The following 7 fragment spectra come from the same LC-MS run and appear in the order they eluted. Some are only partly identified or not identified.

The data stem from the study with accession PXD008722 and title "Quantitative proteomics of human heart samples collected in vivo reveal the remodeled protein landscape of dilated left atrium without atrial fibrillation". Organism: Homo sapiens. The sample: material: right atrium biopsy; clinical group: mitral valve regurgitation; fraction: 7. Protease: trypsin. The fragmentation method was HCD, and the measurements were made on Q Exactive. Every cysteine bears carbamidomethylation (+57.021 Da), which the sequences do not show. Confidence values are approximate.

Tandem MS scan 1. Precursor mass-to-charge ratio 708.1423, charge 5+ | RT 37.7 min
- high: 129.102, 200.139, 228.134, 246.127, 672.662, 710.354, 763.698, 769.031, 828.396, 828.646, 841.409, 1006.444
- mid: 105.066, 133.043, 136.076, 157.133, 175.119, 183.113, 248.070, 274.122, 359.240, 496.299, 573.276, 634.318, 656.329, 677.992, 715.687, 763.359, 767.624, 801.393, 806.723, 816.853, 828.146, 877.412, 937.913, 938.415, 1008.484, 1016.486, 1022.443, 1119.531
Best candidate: NLNEKDYELLCLDGTRKP[+15.9949]VEEYANCHLAR
Reliability: very low
Assigned peaks: a2+ 200.139, y19+++ 769.031, y7+ 841.409, b8+ 1006.444, int LC-CO 246.127, b2+ 228.134, Imm-C(cam) 133.043, b9+ 1119.531, y1+ 175.119, y18+++ 715.687, b7+ 877.412, y17+++ 677.992, int LC 274.122, y17++ 1016.486, y5+ 656.329, y4+ 496.299, y20+++ 806.723, y3+ 359.240, Imm-Y 136.076

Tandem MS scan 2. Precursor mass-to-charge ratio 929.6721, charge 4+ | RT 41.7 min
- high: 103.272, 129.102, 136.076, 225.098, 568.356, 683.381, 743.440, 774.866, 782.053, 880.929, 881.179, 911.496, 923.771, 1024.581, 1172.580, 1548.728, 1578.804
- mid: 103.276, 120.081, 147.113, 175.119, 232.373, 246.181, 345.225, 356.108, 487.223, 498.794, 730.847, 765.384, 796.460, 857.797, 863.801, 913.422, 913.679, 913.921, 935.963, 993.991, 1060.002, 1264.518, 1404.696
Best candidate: SHNKQFDNYGEEFTM[+15.9949]HDTIGCYLDIDKGHVK selected as M+1
Reliability: fairly high
Modified residues: oxidation on M15
Formula: C161H236N44O54S2
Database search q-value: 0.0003
Residues the ladder does not order: S1-H2, N3-F13, T14-M15, H16-I19, G20-C21, D24-I25, K27-H29
Assigned peaks: y8+ 911.496, b2+ 225.098, Imm-Y 136.076, y1-H2O+ 129.102, y9+ 1024.581, y5+ 568.356, y6+ 683.381, precursor-CH4SO++++ isotope 913.679, y1+ 147.113, y12+ 1404.696, precursor-CH4SO++++ 913.422, Imm-F 120.081, y18++ 1060.002, y16++ 935.963, b21++ 1264.518, y2+ 246.181

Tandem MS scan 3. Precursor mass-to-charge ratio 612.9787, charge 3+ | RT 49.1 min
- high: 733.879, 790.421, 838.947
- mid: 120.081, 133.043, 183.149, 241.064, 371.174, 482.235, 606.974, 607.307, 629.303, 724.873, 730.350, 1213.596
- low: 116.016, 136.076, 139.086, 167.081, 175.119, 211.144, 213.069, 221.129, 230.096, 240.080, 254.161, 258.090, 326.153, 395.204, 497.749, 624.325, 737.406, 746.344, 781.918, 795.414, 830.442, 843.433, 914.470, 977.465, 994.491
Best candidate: CPLPRPW[+15.9949]ALTFSYGR
Reliability: medium
Close rivals: CPLPRP[+15.9949]WALTFSYGR [very low]
Localization is not certain.
Assigned peaks for the leading candidate: y12++ 733.879, y14++ 838.947, y13++ 790.421, y6+ 730.350, b3+ 371.174, y10++ 607.307, y5+ 629.303, a1+ 133.043, y4+ 482.235, precursor-H2O+++ 606.974, int PL-CO 183.149, y10+ 1213.596, y12-H2O++ 724.873, Imm-F 120.081, int PR 254.161, b8-NH3+ 977.465, y7+ 843.433, b8+ 994.491, b2+ 258.090, a2+ 230.096, b5+ 624.325, b8++ 497.749, y1+ 175.119, int PRPW[+15.9949]AL 737.406, y8+ 914.470, y3+ 395.204, Imm-Y 136.076, int PL 211.144, y14-NH3++ 830.442, b2-H2O+ 240.080

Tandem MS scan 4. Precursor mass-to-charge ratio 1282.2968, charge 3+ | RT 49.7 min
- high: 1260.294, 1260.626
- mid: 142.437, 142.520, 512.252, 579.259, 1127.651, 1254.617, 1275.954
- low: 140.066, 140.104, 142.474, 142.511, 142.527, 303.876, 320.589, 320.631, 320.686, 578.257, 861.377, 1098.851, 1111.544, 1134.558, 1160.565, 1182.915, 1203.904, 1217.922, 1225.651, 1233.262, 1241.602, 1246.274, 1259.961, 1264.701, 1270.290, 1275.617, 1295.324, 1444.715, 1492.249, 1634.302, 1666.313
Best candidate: IM[+15.9949]AEREDEELLRPVTTTQHLSEYKSELDFMSK selected as M+3
Reliability: low
Assigned peaks: precursor-CH4SO+++ 2nd isotope 1260.626, precursor-CH4SO+++ isotope 1260.294, precursor-NH3+++ isotope 1275.954, y4+ 512.252, precursor-CH4SO+++ 1259.961, precursor-NH3+++ 1275.617, b7+ 861.377

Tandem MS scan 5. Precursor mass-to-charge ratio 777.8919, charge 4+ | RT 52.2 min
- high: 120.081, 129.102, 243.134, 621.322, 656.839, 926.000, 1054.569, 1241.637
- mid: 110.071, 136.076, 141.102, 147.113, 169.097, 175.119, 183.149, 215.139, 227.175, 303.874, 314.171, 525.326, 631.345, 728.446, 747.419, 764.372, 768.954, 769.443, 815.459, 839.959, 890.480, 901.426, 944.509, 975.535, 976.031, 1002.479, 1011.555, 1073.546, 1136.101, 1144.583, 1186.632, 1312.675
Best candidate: ADFDDTATYSAVATNAHGQVSTNAAVVVRR selected as M+1
Reliability: fairly high
Modified residues: none
Formula: C131H207N41O47
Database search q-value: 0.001
Residues the ladder does not order: A1-A7, S10-A11, N15-A16, H17-R29
Assigned peaks: Imm-F 120.081, y18++ 926.000, y21++ 1054.569, y17++ 890.480, Imm-Y 136.076, y19++ isotope 976.031, y1+ 175.119, y22++ 1136.101, y19++ 975.535, y14++ 747.419, Imm-H 110.071, y16++ 839.959, y23++ 1186.632

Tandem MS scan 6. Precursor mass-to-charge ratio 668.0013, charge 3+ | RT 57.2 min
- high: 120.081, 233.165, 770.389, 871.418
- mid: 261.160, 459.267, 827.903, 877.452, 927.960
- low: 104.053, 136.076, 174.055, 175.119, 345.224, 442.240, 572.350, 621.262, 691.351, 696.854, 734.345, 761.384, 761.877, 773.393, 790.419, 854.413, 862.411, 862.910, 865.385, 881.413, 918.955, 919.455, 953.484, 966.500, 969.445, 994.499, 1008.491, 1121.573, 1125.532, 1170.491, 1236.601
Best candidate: FLSDFRDLMSW[+31.9898]INGIR
Reliability: fairly high
Modified residues: dioxidation on W11
Formula: C90H136N24O26S
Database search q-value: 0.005
Residues the ladder does not order: G14-I15
Assigned peaks: y14++ 871.418, Imm-F 120.081, y12++ 770.389, a2+ 233.165, y15++ 927.960, y7+ 877.452, b2+ 261.160, y4+ 459.267, y13++ 827.903, y1+ 175.119, y6-NH3+ 773.393, y14-NH3++ 862.910, y5+ 572.350, y8+ 1008.491, y6+ 790.419, b8+ 994.499, y9+ 1121.573, b7+ 881.413, y10+ 1236.601, y3+ 345.224, y12-NH3++ 761.877, y15-NH3++ 919.455, y14-H2O++ 862.411, Imm-M 104.053, y15-H2O++ 918.955, y11++ 696.854, y4-NH3+ 442.240, y12-H2O++ 761.384, a8+ 966.500, b9+ 1125.532

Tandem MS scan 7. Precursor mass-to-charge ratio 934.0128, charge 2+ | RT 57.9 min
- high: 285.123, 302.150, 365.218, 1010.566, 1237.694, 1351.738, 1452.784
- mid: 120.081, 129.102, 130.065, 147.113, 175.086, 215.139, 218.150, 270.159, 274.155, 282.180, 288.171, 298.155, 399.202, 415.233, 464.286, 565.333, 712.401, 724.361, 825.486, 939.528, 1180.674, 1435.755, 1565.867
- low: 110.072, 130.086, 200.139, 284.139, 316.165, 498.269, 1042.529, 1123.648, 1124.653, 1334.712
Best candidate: VW[+15.9949]ITNGGLANIFTVFAK
Reliability: medium
Assigned peaks: b2+ 302.150, y14+ 1452.784, y9+ 1010.566, y3+ 365.218, y13+ 1351.738, y12+ 1237.694, y6+ 712.401, b3+ 415.233, y8+ 939.528, y5+ 565.333, y2+ 218.150, a2+ 274.155, Imm-F 120.081, y15+ 1565.867, y11+ 1180.674, y1+ 147.113, y1-H2O+ 129.102, y4+ 464.286, int W[+15.9949]I-CO 288.171, y7+ 825.486, int IT 215.139, y14-NH3+ 1435.755, y1-NH3+ 130.086, y10+ isotope 1124.653, y10+ 1123.648, b2-H2O+ 284.139, y13-NH3+ 1334.712, b10+ 1042.529, y2-H2O+ 200.139, b4-H2O+ 498.269, int W[+15.9949]I 316.165